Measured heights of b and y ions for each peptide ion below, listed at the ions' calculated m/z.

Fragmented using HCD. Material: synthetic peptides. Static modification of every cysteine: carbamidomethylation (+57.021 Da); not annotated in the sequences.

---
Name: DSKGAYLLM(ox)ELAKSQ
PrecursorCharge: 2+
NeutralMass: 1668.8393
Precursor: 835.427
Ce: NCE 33
MZ: [147.0764, 203.0663, 234.1084, 331.1612, 362.2034, 368.1872, 388.1827, 424.7292, 433.2405, 459.2198, 498.2469, 546.3246, 562.7682, 619.3103, 622.2831, 675.3672, 734.3974, 735.3672, 762.3923, 777.9135, 822.4026, 848.4512, 935.4866, 995.4866, 1048.5707, 1124.5293, 1211.6340, 1237.6133, 1282.6711, 1308.6504, 1339.6926]
abundance: [360, 70, 719, 110, 999, 10, 310, 60, 569, 470, 90, 220, 60, 20, 240, 160, 100, 300, 90, 80, 170, 210, 170, 50, 100, 130, 90, 60, 30, 70, 100]
ann: ["y(1)", "b(2)", "y(2)", "b(3)", "y(3)", "b(7)(2+)", "b(4)", "b(8)(2+)", "y(4)", "b(5)", "b(9)(2+)", "y(5)", "b(10)(2+)", "b(11)(2+)", "b(6)", "y(6)", "y(13)(2+)", "b(7)", "b(14)(2+)", "y(14)(2+)", "y(7)", "b(8)", "y(8)", "b(9)", "y(9)", "b(10)", "y(10)", "b(11)", "y(11)", "b(12)", "y(12)"]

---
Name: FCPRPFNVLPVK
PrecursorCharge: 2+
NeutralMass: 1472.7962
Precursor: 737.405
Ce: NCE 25
MZ: [147.1128, 246.1812, 308.1064, 343.2340, 456.3181, 460.2158, 509.7500, 561.2602, 566.2921, 583.8558, 614.8184, 663.8712, 664.3526, 913.5505, 919.4243, 1018.4927, 1131.5768, 1166.7045, 1327.6980]
abundance: [150, 30, 80, 859, 80, 50, 170, 30, 100, 60, 130, 30, 30, 30, 40, 160, 999, 60, 140]
ann: ["y(1)", "y(2)", "b(2)", "y(3)", "y(4)", "b(7)(2+)", "b(8)(2+)", "b(4)", "b(9)(2+)", "y(10)(2+)", "b(10)(2+)", "y(11)(2+)", "b(11)(2+)", "y(8)", "b(7)", "b(8)", "b(9)", "y(10)", "b(11)"]

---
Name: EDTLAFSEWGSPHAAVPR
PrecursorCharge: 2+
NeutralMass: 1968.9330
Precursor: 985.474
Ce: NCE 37
MZ: [175.1190, 245.0768, 272.1717, 346.1245, 371.2401, 442.2773, 459.2086, 513.3143, 530.2457, 650.3733, 677.3141, 747.4260, 834.4581, 891.4796, 1077.5588, 1206.6014, 1293.6334, 1440.7019, 1511.7390]
abundance: [220, 310, 669, 509, 170, 260, 60, 210, 110, 50, 40, 739, 260, 929, 929, 410, 999, 639, 420]
ann: ["y(1)", "b(2)", "y(2)", "b(3)", "y(3)", "y(4)", "b(4)", "y(5)", "b(5)", "y(6)", "b(6)", "y(7)", "y(8)", "y(9)", "y(10)", "y(11)", "y(12)", "y(13)", "y(14)"]

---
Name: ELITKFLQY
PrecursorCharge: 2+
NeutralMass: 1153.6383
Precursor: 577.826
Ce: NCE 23
MZ: [182.0812, 243.1339, 310.1397, 356.2180, 423.2238, 456.7631, 457.2657, 487.2895, 513.3051, 570.2922, 585.3607, 698.3872, 732.4291, 799.4349, 845.5131, 912.5189, 973.5717]
abundance: [999, 679, 330, 150, 40, 190, 110, 120, 20, 80, 20, 230, 60, 749, 150, 609, 210]
ann: ["y(1)", "b(2)", "y(2)", "b(3)", "y(3)", "y(7)(2+)", "b(4)", "b(8)(2+)", "y(8)(2+)", "y(4)", "b(5)", "y(5)", "b(6)", "y(6)", "b(7)", "y(7)", "b(8)"]

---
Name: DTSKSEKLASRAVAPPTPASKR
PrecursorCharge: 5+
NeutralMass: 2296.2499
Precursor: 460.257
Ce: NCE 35
MZ: [175.1190, 217.0819, 279.6715, 303.2139, 378.7218, 390.2459, 425.5615, 427.2481, 432.2089, 445.2349, 458.5843, 461.2831, 482.2633, 514.6143, 519.2409, 558.3358, 637.8386, 648.2835, 659.3835, 665.3884, 687.3728, 722.8914, 756.4363, 776.3785]
abundance: [170, 90, 509, 30, 10, 220, 30, 60, 20, 30, 200, 350, 999, 130, 10, 879, 30, 20, 40, 40, 90, 350, 30, 20]
ann: ["y(1)", "b(2)", "y(5)(2+)", "y(2)", "y(7)(2+)", "y(3)", "b(12)(3+)", "y(8)(2+)", "b(4)", "b(8)(2+)", "b(13)(3+)", "y(4)", "b(14)(3+)", "b(15)(3+)", "b(5)", "y(5)", "b(12)(2+)", "b(6)", "y(6)", "y(19)(3+)", "b(13)(2+)", "b(14)(2+)", "y(7)", "b(7)"]

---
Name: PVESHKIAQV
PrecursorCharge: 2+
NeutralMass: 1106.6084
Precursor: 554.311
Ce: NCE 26
MZ: [118.0863, 197.1284, 246.1448, 317.1819, 326.1711, 413.2031, 431.7427, 456.2509, 495.7720, 505.7851, 550.2620, 558.3610, 678.3569, 695.4199, 782.4519, 791.4410, 862.4781, 911.4945, 990.5367, 1010.5629]
abundance: [20, 450, 160, 90, 200, 70, 60, 200, 999, 290, 110, 130, 110, 170, 310, 240, 270, 689, 30, 110]
ann: ["y(1)", "b(2)", "y(2)", "y(3)", "b(3)", "b(4)", "b(8)(2+)", "y(8)(2+)", "b(9)(2+)", "y(9)(2+)", "b(5)", "y(5)", "b(6)", "y(6)", "y(7)", "b(7)", "b(8)", "y(8)", "b(9)", "y(9)"]

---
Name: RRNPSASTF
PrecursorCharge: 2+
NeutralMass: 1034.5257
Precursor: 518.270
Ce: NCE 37
MZ: [166.0863, 262.6562, 267.1339, 306.1722, 313.2095, 341.6908, 354.1660, 385.2068, 427.2524, 435.7307, 512.2351, 524.3052, 609.2878, 682.3743, 769.4064, 870.4540, 879.4319]
abundance: [999, 64, 765, 266, 149, 213, 64, 361, 308, 500, 21, 32, 308, 117, 32, 21, 74]
ann: ["y(1)", "b(4)(2+)", "y(2)", "b(5)(2+)", "b(2)", "b(6)(2+)", "y(3)", "b(7)(2+)", "b(3)", "b(8)(2+)", "y(5)", "b(4)", "y(6)", "b(6)", "b(7)", "b(8)", "y(8)"]

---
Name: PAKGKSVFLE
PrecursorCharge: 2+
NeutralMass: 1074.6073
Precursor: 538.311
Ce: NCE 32
MZ: [148.0604, 169.0972, 261.1445, 297.1921, 334.7081, 354.2136, 408.2423, 454.2660, 464.7844, 482.3085, 489.7846, 507.2813, 569.3406, 668.4090, 779.4298, 815.4774, 907.5247, 928.5615, 978.5618]
abundance: [639, 480, 659, 190, 70, 80, 609, 270, 999, 130, 200, 30, 80, 450, 519, 699, 689, 230, 460]
ann: ["y(1)", "b(2)", "y(2)", "b(3)", "b(7)(2+)", "b(4)", "b(8)(2+)", "y(8)(2+)", "b(9)(2+)", "b(5)", "y(9)(2+)", "y(4)", "b(6)", "b(7)", "y(7)", "b(8)", "y(8)", "b(9)", "y(9)"]

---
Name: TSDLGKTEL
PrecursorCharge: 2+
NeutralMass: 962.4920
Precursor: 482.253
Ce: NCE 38
MZ: [132.1019, 189.0870, 261.1445, 304.1139, 330.7000, 362.1922, 388.2134, 474.2195, 490.2871, 547.3086, 602.3144, 660.3926, 703.3621, 775.4196, 832.4047, 862.4517]
abundance: [410, 839, 40, 759, 30, 220, 70, 40, 370, 999, 180, 350, 70, 200, 30, 70]
ann: ["y(1)", "b(2)", "y(2)", "b(3)", "y(6)(2+)", "y(3)", "y(7)(2+)", "b(5)", "y(4)", "y(5)", "b(6)", "y(6)", "b(7)", "y(7)", "b(8)", "y(8)"]

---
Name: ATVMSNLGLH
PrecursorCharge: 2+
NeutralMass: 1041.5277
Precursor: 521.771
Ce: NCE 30
MZ: [156.0768, 173.0921, 269.1608, 272.1605, 326.1823, 386.1945, 403.2010, 435.7287, 439.2664, 553.3093, 640.3413, 771.3818, 870.4502, 971.4979]
abundance: [290, 370, 80, 100, 250, 70, 20, 60, 120, 160, 929, 999, 420, 20]
ann: ["y(1)", "b(2)", "y(2)", "b(3)", "y(3)", "y(7)(2+)", "b(4)", "y(8)(2+)", "y(4)", "y(5)", "y(6)", "y(7)", "y(8)", "y(9)"]

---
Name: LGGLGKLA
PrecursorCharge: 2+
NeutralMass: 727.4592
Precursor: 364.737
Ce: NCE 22
MZ: [171.1128, 203.1390, 228.1343, 279.6841, 320.2130, 331.2340, 341.2183, 388.2554, 501.3395, 526.3348, 558.3610, 615.3824, 639.4188]
abundance: [280, 30, 100, 10, 20, 20, 40, 220, 50, 160, 430, 999, 60]
ann: ["b(2)", "y(2)", "b(3)", "y(6)(2+)", "b(7)(2+)", "y(3)", "b(4)", "y(4)", "y(5)", "b(6)", "y(6)", "y(7)", "b(7)"]